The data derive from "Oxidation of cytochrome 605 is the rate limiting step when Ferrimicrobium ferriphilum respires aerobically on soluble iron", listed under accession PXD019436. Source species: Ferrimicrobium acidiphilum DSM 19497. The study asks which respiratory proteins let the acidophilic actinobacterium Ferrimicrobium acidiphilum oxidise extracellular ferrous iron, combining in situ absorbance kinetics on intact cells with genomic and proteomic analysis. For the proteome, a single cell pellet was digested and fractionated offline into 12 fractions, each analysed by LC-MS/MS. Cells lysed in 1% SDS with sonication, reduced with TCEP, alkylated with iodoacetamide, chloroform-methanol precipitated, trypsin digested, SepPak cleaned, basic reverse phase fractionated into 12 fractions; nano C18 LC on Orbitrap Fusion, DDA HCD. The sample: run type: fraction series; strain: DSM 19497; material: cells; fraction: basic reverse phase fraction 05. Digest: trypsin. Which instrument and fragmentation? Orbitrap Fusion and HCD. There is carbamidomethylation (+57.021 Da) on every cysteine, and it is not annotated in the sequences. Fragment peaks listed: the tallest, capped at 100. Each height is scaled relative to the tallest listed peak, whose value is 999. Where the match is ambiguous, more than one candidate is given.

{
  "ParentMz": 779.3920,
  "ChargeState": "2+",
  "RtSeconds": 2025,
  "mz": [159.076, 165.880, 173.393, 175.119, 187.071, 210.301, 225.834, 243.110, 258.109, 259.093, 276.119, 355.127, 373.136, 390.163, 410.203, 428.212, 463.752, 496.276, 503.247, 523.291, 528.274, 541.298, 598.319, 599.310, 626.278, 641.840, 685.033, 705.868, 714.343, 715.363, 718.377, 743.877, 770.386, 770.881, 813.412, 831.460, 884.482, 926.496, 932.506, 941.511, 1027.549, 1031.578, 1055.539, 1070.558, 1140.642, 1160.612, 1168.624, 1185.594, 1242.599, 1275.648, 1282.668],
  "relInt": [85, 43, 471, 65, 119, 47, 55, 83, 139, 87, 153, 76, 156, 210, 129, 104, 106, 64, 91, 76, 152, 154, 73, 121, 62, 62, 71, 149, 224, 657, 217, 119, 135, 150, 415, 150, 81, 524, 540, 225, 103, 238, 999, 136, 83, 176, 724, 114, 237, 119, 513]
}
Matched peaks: 175.119 [y1+], 626.278 [b7+], 715.363 [y13++], 718.377 [y6+], 743.877 [y14++], 770.386 [precursor-H2O++], 770.881 [precursor-NH3++], 831.460 [y7+], 932.506 [y8+], 1031.578 [y9+], 1160.612 [y10+], 1275.648 [y11+]
Putative peptide: AGPGDEVTLSVELDR, 99%
Formula: C65H108N18O26 | Precursor error: +0.8 ppm | Intensity explained: 26% | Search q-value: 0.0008 | Protein match: Dihydropteroate synthase (folP2, A0A0D8FU35) | Neutral mass: 1556.769 Da